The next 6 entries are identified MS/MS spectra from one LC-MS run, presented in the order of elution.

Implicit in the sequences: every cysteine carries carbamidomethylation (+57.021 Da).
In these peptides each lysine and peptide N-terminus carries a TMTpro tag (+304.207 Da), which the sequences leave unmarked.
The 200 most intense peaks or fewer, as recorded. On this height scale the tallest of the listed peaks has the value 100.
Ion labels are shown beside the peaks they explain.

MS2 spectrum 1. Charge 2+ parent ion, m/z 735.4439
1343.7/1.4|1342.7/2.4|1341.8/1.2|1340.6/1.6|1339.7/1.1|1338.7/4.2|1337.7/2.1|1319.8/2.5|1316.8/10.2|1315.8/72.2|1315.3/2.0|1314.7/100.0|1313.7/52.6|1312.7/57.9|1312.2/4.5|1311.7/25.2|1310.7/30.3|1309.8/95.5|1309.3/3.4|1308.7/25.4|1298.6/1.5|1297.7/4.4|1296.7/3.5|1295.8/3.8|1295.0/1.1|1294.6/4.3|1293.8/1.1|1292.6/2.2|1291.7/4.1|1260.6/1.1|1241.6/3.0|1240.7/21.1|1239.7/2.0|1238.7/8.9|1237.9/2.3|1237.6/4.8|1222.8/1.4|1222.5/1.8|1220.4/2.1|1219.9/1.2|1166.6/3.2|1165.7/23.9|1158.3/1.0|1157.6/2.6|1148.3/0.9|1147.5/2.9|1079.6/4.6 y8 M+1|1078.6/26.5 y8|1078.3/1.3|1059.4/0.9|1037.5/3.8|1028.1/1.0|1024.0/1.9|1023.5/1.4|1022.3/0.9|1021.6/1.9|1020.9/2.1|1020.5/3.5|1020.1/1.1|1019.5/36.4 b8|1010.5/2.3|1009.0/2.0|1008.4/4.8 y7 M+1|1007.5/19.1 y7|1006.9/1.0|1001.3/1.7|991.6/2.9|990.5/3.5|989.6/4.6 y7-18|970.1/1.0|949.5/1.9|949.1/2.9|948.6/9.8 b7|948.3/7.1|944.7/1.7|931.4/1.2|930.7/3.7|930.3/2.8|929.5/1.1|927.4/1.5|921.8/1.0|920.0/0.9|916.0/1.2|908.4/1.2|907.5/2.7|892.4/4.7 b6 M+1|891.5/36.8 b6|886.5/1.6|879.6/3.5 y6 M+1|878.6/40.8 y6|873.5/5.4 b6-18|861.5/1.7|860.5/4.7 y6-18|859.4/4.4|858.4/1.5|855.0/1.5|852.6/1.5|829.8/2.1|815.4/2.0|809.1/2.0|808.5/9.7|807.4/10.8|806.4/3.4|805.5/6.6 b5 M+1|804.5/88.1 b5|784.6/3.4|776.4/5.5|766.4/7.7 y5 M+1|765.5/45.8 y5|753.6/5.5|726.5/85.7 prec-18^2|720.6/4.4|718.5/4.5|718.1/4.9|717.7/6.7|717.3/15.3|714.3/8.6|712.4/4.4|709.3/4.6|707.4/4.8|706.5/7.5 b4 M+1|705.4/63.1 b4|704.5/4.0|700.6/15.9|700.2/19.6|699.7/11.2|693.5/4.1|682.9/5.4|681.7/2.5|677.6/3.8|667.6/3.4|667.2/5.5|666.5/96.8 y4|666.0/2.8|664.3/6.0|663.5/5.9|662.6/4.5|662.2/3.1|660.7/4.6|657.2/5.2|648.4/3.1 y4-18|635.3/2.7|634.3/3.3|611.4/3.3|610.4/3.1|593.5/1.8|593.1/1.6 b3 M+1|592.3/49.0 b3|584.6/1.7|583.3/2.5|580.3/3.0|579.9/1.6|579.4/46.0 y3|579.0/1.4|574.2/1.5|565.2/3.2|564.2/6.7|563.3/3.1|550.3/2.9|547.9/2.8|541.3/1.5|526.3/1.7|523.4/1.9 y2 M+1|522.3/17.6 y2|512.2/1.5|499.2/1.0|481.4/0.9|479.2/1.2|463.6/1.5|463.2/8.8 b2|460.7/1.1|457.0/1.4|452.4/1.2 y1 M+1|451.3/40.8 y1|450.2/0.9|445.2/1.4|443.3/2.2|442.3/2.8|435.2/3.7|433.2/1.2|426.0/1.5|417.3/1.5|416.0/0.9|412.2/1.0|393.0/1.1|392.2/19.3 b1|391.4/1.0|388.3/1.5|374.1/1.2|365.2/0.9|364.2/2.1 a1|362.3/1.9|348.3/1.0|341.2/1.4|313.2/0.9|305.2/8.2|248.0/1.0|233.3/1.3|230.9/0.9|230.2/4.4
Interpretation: SAELVSGAK (high, 99%)
Theoretical neutral mass: 1468.8746 Da
Error: -0.9 ppm
Source protein: Putative ABC transporter solute-binding protein (KY5_0887c, A0A291Q342)
Protein positions: 361-369
Precursor neutral mass: 1468.873 Da
Stretches of unproven order: none

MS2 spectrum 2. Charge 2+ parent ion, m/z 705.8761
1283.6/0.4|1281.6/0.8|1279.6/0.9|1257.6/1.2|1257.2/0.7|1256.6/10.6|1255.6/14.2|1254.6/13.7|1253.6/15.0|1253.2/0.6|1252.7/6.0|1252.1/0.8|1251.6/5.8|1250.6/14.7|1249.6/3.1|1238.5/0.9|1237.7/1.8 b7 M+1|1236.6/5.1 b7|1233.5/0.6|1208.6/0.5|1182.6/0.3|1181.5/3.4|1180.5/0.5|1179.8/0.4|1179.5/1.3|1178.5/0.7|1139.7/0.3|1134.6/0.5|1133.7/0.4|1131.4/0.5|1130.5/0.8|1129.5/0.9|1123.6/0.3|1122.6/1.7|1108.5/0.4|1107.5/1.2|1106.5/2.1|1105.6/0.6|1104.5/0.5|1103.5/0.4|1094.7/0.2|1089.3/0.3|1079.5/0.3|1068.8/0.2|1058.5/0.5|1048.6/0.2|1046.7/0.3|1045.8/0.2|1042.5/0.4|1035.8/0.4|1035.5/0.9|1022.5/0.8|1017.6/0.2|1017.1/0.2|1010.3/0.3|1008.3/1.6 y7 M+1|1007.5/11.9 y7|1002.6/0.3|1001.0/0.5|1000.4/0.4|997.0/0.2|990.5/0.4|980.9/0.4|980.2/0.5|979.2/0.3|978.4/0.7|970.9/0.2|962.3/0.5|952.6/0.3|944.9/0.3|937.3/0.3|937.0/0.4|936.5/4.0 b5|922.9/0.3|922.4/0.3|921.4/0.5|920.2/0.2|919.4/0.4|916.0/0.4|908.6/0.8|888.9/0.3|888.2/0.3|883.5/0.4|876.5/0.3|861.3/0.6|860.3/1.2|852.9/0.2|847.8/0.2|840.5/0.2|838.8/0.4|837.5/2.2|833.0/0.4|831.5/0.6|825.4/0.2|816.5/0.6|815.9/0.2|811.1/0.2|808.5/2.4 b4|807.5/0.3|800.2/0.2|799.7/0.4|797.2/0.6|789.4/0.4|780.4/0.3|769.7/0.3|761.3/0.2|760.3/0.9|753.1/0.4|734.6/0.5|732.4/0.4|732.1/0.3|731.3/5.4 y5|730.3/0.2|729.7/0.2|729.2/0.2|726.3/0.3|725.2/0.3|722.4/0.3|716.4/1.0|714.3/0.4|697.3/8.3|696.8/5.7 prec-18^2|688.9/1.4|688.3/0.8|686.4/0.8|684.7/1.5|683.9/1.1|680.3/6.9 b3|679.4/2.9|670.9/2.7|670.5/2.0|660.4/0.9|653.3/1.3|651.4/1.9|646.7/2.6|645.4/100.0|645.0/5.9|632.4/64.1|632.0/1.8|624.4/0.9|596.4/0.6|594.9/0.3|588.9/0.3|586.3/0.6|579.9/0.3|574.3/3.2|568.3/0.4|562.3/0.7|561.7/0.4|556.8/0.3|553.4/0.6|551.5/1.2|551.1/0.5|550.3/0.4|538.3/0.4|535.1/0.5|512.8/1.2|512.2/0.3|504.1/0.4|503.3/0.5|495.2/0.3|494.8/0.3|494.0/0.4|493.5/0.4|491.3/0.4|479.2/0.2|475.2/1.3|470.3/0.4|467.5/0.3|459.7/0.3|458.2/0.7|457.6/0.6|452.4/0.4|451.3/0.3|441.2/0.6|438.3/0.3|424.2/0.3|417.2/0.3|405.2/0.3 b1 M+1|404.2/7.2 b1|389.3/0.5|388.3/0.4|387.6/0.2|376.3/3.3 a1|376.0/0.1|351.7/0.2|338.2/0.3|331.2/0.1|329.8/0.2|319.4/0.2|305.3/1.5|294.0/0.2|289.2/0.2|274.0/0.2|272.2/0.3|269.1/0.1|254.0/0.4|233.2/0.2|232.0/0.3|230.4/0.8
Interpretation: VFEQQWNR (fairly high, 90%)
Theoretical neutral mass: 1409.7376 Da
Error: +0.0 ppm
Source protein: Cys-tRNA(Pro) deacylase YbaK (KY5_4240c, A0A291QCF5)
Protein positions: 198-205
Precursor neutral mass: 1409.738 Da
Stretches of unproven order: F2-E3, W6-N7

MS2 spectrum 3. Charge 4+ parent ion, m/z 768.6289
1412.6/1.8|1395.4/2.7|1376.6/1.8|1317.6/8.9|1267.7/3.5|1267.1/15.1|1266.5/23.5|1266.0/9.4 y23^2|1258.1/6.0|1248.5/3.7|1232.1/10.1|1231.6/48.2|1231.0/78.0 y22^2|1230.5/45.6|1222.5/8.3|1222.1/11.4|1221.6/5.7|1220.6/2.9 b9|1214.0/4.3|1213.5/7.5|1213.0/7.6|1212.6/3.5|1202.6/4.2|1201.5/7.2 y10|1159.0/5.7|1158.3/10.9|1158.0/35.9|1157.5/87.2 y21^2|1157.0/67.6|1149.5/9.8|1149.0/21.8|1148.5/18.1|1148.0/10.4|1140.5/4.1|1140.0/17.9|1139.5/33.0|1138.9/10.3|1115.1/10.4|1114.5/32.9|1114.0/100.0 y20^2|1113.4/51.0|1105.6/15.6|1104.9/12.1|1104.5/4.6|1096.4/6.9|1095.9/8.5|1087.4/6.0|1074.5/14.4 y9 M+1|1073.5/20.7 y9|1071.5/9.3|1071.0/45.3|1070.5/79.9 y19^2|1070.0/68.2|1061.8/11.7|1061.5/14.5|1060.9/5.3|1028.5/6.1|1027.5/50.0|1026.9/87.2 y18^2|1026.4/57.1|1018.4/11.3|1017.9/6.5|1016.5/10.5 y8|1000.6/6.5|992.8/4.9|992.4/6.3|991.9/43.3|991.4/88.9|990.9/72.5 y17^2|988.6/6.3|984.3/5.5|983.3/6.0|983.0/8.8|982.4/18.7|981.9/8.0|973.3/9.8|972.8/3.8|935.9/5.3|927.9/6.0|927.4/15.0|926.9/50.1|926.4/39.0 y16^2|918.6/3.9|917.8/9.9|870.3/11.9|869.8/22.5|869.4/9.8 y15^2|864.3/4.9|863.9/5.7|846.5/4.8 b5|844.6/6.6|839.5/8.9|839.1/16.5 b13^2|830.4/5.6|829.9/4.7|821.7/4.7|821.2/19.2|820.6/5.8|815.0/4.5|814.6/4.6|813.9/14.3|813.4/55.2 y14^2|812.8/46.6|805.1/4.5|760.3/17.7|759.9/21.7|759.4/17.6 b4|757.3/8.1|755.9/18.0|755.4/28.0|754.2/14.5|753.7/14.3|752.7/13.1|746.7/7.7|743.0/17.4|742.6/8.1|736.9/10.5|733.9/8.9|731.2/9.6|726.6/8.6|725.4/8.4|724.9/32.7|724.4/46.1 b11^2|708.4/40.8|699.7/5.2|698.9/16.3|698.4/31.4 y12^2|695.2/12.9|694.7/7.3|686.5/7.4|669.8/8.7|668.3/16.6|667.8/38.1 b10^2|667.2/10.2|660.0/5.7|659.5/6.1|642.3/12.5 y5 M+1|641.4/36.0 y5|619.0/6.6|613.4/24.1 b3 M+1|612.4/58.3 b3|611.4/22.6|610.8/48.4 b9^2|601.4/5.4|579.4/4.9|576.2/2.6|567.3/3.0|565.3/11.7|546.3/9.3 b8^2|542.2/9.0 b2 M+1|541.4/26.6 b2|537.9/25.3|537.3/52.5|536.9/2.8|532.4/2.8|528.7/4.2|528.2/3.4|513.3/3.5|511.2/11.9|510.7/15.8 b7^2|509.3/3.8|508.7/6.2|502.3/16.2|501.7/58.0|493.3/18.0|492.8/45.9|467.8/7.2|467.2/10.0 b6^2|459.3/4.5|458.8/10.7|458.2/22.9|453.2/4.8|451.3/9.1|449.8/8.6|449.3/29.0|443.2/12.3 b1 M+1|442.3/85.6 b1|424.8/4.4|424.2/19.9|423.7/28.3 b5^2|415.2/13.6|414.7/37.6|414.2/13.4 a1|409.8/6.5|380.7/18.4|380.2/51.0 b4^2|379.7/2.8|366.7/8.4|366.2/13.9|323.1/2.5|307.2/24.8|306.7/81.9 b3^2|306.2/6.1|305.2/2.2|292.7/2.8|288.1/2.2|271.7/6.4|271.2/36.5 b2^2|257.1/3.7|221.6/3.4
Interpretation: HVAFSSSAENLTQGHQGPYDYGFVR (high, 99%)
Theoretical neutral mass: 3070.4858 Da
Error: +0.2 ppm
Source protein: Protein TolB (KY5_5698, A0A291QGS9)
Protein positions: 77-101
Precursor neutral mass: 3070.486 Da
Stretches of unproven order: T12-Q13, G14-H15, P18-D20, Y21-R25

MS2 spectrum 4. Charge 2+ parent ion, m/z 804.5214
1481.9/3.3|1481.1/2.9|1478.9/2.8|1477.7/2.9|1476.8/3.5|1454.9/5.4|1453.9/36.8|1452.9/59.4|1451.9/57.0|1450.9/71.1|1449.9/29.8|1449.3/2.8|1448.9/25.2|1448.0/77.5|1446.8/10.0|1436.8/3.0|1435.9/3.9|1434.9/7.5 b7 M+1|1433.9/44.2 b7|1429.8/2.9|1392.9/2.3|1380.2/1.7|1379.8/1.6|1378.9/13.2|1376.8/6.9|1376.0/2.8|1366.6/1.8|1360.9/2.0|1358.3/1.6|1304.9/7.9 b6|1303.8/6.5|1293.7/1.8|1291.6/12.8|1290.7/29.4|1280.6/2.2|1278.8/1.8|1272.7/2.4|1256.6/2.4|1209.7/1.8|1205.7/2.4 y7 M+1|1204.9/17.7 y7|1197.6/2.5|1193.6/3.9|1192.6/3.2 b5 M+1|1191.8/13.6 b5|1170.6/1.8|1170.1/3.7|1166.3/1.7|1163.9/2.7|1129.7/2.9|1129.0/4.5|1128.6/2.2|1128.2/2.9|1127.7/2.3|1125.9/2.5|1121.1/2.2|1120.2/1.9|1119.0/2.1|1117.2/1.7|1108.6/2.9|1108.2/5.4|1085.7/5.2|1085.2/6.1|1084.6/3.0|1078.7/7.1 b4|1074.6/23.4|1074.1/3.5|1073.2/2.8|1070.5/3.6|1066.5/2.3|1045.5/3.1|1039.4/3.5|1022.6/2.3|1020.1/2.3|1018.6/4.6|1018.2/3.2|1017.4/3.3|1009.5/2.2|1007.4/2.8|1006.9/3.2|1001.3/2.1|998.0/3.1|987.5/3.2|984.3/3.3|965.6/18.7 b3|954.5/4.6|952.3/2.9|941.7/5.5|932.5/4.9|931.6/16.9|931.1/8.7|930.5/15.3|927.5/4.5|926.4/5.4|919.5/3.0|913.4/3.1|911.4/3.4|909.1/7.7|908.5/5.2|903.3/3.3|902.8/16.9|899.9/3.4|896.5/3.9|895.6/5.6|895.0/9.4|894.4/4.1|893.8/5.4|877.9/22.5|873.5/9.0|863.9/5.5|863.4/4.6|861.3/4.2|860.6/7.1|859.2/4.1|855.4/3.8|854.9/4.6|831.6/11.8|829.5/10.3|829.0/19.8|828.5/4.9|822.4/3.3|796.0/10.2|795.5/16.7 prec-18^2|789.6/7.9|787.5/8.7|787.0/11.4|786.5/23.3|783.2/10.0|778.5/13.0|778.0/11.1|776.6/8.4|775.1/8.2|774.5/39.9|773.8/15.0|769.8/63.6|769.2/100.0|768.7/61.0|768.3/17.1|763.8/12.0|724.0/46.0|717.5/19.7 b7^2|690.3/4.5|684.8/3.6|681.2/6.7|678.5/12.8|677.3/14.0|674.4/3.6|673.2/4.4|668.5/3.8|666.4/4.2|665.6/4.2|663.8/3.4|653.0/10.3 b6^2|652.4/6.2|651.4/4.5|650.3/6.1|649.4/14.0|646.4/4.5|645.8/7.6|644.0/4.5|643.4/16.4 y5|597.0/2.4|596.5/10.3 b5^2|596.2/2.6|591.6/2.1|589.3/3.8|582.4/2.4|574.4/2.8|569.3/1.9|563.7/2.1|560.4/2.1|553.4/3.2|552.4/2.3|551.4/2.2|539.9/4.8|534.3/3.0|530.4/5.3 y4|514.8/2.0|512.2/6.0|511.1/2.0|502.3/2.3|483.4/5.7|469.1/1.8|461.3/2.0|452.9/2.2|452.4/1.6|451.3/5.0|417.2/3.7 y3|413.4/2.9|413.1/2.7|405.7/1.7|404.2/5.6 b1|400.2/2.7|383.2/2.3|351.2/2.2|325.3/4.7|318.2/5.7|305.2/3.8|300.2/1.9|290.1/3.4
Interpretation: VKELILER (fairly high, 90%)
Theoretical neutral mass: 1607.0267 Da
Error: +0.9 ppm
Source protein: Aspartyl/glutamyl-tRNA(Asn/Gln) amidotransferase subunit B (gatB, A0A291QGN3)
Protein positions: 491-498
Precursor neutral mass: 1607.028 Da
Stretches of unproven order: K2-E3

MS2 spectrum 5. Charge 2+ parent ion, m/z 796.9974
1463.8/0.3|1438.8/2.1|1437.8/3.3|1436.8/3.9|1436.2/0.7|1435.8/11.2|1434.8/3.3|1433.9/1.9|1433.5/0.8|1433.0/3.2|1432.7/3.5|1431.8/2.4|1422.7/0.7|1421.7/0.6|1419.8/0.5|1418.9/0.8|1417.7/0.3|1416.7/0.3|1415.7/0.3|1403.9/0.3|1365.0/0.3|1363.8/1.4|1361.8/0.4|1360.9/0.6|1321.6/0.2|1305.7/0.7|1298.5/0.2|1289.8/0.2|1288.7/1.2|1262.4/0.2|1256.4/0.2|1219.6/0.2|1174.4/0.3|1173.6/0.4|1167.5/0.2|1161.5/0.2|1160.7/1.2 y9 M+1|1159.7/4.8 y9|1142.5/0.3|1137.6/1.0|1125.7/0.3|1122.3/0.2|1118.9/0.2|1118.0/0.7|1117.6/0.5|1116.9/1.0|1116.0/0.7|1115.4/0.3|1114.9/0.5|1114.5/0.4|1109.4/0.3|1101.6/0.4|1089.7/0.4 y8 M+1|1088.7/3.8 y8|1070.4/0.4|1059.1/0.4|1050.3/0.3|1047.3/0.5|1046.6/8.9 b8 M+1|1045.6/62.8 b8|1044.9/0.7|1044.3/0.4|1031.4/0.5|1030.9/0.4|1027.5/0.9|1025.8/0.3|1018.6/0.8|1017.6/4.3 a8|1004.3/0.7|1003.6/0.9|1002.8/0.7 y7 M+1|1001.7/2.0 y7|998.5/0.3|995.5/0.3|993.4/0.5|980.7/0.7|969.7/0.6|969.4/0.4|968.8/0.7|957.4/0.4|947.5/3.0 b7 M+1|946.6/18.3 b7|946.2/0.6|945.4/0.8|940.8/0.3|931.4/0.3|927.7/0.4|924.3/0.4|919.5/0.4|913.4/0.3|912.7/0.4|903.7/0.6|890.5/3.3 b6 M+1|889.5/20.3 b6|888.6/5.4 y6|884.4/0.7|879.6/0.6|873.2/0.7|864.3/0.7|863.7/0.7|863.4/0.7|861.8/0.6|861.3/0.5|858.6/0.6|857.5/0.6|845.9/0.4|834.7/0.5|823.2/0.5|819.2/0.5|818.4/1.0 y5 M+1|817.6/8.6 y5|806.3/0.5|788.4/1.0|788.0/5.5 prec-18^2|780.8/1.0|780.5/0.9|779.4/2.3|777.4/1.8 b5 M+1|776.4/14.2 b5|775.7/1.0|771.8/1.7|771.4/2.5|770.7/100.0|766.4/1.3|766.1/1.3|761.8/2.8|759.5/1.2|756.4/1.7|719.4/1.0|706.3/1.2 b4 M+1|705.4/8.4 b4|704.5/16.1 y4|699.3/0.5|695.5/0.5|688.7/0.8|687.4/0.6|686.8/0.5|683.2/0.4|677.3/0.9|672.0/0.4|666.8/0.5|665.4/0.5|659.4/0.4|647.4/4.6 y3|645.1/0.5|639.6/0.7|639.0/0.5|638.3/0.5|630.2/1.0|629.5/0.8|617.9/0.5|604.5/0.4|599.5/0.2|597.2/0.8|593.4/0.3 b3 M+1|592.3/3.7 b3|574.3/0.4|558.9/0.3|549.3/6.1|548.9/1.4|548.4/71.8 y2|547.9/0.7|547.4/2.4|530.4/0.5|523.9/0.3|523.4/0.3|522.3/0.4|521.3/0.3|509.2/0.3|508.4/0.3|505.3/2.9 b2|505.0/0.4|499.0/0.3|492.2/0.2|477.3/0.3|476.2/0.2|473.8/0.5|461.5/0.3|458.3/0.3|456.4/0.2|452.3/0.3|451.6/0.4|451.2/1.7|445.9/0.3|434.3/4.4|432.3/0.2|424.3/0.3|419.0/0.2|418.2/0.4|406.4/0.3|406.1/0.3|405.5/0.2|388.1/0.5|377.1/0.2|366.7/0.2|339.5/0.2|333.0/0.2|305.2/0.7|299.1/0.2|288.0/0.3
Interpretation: EASLALGVPK (high, 99%)
Theoretical neutral mass: 1591.9794 Da
Error: +0.5 ppm
Precursor neutral mass: 1591.980 Da
Stretches of unproven order: P9-K10

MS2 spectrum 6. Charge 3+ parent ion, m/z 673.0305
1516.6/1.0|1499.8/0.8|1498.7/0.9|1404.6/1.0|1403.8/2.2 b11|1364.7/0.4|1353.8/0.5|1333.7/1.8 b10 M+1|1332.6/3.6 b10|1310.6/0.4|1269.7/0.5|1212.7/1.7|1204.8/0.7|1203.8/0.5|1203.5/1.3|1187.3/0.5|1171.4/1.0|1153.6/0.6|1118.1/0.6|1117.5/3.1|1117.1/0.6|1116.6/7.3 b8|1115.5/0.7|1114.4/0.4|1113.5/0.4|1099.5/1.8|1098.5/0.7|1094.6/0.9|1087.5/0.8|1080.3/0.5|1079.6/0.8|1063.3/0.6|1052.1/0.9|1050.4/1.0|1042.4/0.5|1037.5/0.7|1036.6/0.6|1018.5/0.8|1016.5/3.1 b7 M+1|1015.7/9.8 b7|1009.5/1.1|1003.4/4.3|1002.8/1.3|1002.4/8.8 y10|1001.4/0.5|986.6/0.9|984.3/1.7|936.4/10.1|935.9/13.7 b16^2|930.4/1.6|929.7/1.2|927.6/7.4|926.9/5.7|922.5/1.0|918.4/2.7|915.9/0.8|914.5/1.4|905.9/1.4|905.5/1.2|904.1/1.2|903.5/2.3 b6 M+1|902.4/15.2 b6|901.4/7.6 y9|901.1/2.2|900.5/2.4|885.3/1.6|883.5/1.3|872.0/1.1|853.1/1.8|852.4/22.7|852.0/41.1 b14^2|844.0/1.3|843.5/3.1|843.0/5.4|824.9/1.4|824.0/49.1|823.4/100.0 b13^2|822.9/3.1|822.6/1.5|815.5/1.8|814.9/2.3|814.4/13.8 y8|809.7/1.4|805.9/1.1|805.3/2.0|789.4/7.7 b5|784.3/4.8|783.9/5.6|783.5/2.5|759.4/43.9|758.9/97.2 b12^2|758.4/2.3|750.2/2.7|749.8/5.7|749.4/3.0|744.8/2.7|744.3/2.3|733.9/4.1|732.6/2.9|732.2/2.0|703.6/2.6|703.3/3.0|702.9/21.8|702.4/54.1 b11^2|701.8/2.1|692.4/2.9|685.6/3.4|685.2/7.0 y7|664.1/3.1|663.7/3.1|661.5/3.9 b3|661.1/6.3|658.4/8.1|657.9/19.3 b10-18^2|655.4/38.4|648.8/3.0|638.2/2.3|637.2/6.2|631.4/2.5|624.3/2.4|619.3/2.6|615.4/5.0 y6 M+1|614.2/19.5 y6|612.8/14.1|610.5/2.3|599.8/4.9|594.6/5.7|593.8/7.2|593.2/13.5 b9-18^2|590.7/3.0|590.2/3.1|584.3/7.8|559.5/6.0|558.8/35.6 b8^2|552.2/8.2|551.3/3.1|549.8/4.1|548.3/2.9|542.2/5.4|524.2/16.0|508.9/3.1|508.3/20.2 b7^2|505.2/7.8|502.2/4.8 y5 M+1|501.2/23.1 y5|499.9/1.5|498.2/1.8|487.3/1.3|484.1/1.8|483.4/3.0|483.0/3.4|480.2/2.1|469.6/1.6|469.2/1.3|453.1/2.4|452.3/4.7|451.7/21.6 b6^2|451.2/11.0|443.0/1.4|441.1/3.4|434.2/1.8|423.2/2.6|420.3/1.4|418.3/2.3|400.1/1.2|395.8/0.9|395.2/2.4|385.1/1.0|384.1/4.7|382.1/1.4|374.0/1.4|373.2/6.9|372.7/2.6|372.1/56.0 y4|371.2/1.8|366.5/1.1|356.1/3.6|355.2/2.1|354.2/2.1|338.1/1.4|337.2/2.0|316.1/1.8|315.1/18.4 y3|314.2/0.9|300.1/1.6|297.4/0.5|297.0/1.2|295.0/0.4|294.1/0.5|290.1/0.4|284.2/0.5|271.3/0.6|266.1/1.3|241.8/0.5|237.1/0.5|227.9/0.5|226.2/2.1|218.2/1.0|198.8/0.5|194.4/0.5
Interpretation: EINAGLLTSEAIEGPAQ (fairly high, 90%)
Theoretical neutral mass: 2016.0700 Da
Error: -0.2 ppm
Source protein: DNA-directed RNA polymerase subunit omega (rpoZ, A0A291Q3J2)
Protein positions: 74-90
Precursor neutral mass: 2016.070 Da
Stretches of unproven order: E1-N3, A4-G5, P15-A16

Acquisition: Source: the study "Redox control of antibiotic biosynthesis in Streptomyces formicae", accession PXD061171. The analysed material came from Streptomyces formicae. Experimental condition: material: whole-cell biomass; medium: SFM agar; time: 5 days growth. Digestion: trypsin. Measured on Orbitrap Eclipse (CID). Fragment m/z values are accurate only to about 0.5.